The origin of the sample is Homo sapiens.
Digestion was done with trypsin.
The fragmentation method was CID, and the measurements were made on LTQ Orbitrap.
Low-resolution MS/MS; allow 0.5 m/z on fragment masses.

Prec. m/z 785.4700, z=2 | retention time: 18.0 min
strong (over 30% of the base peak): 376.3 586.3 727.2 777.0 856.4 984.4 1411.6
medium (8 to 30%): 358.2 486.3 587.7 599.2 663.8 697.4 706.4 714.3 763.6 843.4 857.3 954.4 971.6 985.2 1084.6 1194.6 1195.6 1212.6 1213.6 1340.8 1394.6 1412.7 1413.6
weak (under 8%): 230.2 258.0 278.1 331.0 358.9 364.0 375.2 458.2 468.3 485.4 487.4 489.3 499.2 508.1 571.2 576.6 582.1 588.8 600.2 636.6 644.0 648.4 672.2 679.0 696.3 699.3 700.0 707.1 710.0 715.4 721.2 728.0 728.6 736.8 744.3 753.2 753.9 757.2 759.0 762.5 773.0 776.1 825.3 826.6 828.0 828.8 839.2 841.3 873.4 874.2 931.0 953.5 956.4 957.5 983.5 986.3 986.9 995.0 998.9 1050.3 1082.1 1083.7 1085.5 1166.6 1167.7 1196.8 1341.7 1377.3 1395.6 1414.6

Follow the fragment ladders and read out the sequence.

Precursor at m/z 785.4700 and 2+, hence neutral mass 1568.925 Da.

y series, read from the C-terminus, beginning at water plus a proton (19.018):
y1 376.3: +357.3 = K(+229.16)
y2 489.3: +113.0 = L/I
y3 586.3: +97.0 = P
y4 714.3: +128.0 = Q
y5 843.4: +129.1 = E
y6 971.6: +128.2 = Q
y7 1084.6: +113.0 = L/I
y8 1212.6: +128.0 = Q
Between the last y ion and the whole peptide (MH+): 357.3 = Q with the terminal +229.16

The b series goes from the N-terminus, and its starting value is a proton (1.007):
b1 358.2: +357.2 = Q with the terminal +229.16
b2 486.3: +128.1 = Q
b3 599.2: +112.9 = L/I
b4 727.2: +128.0 = Q
b5 856.4: +129.2 = E
b6 984.4: +128.0 = Q
b8 1194.6: +210.2 = tentatively L/I + P, order unknown
Last b ion to MH+ minus water: 357.3 = K(+229.16)

(+229.16)-QQLQEQPLK(+229.16) matches; calculated mass 1568.929 Da. The steps do not tell L from I, so the letters chosen there are not shown by the ladders.

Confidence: secure, 99%
Annotation:
376.3	y1
489.3	y2
586.3	y3
714.3	y4
843.4	y5
971.6	y6
1084.6	y7
1212.6	y8
358.2	b1
486.3	b2
599.2	b3
727.2	b4
856.4	b5
984.4	b6
1194.6	b8
697.4	y4-17
953.5	y6-18
954.4	y6-17
468.3	b2-18
458.2	a2
1166.6	a8
487.4	b2 isotope
600.2	b3 isotope
715.4	y4 isotope
857.3	b5 isotope
1085.5	y7 isotope
1195.6	b8 isotope
1213.6	y8 isotope